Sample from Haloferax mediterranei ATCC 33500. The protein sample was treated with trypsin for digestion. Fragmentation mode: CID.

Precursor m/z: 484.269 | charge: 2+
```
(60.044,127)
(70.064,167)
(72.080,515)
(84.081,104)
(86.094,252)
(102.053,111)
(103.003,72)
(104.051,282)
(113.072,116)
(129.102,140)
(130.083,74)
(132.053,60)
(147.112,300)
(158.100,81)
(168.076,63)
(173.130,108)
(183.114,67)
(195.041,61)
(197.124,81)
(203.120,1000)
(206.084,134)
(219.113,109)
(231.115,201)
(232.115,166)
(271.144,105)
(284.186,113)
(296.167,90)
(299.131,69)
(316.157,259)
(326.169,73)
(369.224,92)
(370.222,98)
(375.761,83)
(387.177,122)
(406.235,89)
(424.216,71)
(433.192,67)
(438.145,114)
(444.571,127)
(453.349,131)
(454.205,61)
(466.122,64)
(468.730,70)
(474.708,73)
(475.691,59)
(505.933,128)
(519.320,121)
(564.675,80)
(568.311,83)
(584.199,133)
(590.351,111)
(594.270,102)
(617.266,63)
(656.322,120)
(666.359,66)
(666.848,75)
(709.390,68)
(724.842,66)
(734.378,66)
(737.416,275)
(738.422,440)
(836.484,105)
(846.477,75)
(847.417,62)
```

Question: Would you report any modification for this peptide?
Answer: No, none.

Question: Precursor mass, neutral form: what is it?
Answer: The value is 966.523 Da, the product of (m/z − 1.00728) and 2.

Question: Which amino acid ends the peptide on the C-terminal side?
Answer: Lysine [K].

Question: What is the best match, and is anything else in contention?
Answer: MVFALTSAK (near certain, 99%)

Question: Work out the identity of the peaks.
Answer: 203.12: a2+, 72.08: V immonium, 147.11: y1+, 104.05: M immonium, 737.42: y7+, 86.09: L/I immonium, 231.12: b2+, 129.10: y1-H2O+, 60.04: S immonium, 519.32: y5+, 590.35: y6+, 836.48: y8+, 84.08: K-NH3 immonium, 406.24: y4+

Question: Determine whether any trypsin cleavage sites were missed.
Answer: Missed sites: 0.